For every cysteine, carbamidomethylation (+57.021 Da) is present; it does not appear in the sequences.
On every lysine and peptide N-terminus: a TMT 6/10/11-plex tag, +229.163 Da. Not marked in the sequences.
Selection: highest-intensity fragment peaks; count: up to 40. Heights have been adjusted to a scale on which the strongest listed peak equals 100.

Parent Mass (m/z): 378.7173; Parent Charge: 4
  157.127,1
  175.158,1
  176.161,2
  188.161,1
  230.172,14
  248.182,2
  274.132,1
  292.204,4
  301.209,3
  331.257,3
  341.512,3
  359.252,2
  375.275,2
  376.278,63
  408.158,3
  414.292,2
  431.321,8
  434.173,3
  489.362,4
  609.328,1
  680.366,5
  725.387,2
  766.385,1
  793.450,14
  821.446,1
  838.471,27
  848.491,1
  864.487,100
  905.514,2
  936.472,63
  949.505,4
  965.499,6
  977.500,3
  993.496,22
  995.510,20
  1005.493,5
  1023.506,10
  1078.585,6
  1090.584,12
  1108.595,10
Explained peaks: 230.172 -> cleaved tag; 301.209 -> b1; 359.252 -> y1-17; 376.278 -> y1; 414.292 -> b2; 489.362 -> y2; 936.472 -> b7; 995.510 -> a8; 1005.493 -> b8-18; 1023.506 -> b8
Match: ALNAALDSIK plus a calcium ion in place of two protons (+37.947 Da), site not determined
Assignment confidence: fairly confident, 90%
From protein: DNA-binding protein HU family (hupB3, Q0K1U9)

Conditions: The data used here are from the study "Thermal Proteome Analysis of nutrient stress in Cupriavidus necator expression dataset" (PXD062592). Organism: Cupriavidus necator H16. Recorded for this sample: strain: H16; material: cells. Digestion enzyme: trypsin. The instrument in this experiment was Q Exactive. The software merged each recognised isotope cluster into one peak at charge 1.